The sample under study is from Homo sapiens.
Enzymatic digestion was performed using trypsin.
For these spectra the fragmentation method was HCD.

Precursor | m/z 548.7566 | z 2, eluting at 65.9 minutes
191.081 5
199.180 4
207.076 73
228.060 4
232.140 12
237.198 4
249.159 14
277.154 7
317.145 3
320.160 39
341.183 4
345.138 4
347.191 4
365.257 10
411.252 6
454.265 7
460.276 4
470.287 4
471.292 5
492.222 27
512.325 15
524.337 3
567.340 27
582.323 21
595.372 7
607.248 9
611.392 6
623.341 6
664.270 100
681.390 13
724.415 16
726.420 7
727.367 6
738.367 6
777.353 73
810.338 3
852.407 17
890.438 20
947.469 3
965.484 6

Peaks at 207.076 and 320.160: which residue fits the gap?
The spacing comes out at 113.084. That corresponds to leucine or isoleucine (L/I), residue mass 113.084.

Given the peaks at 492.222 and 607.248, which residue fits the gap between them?
The gap comes to 115.026. The residue that fits is aspartate (D), residue mass 115.027.

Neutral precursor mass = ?
Applying (m/z − 1.00728) × 2 yields 1095.499 Da.

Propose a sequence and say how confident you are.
{"[+43.0058]-YLLGDMEGR": "99%"}

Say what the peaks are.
{"b1": 207.08, "y2": 232.14, "b2": 320.16, "y4": 492.22, "y5": 607.25, "y6": 664.27, "y7": 777.35, "y8": 890.44}

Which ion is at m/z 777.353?
m/z 777.353 represents y7, namely the last 7 residues (LGDMEGR), charge 1+.